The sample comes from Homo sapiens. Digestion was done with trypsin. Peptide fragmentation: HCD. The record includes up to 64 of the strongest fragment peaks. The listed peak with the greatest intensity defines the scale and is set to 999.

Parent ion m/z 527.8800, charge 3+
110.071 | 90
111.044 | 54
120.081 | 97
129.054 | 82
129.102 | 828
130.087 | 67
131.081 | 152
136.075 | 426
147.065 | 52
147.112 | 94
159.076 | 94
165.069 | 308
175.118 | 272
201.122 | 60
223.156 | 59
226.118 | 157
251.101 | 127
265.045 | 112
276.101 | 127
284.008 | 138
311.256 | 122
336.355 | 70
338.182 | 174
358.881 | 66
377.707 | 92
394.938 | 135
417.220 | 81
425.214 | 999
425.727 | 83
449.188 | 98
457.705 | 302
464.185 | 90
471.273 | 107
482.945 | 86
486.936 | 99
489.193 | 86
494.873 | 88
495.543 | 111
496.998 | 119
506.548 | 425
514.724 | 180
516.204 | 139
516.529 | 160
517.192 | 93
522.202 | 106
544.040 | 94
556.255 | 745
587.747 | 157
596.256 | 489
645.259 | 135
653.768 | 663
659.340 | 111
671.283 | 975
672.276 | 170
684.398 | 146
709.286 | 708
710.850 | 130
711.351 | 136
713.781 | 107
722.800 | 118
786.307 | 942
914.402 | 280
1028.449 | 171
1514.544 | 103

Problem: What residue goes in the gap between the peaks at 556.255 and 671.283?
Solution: The difference is 115.028, which corresponds to aspartate (D), residue mass 115.027.

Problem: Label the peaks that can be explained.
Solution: 136.075 -> imm(Y), 175.118 -> y1, 251.101 -> internal SY, 276.101 -> b2, 338.182 -> y2, 425.214 -> y3, 449.188 -> y7-NH3^2, 457.705 -> y7^2, 506.548 -> precursor-CH4SO^3, 514.724 -> y8^2, 522.202 -> precursor-NH3^3, 556.255 -> y4, 587.747 -> y9-NH3^2, 596.256 -> y9^2, 645.259 -> y10-NH3^2, 653.768 -> y10^2, 671.283 -> y5, 709.286 -> y11-NH3^2, 786.307 -> y6, 914.402 -> y7, 1028.449 -> y8

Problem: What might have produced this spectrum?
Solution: M(+15.99)QDYNKDDMSYR (prob. 99%)

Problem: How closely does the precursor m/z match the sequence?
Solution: m/z calculated: 527.8818. Resulting error: -3.4 ppm.

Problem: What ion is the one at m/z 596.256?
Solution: m/z 596.256, ion y9^2, the last 9 residues (YNKDDMSYR), charge 2+.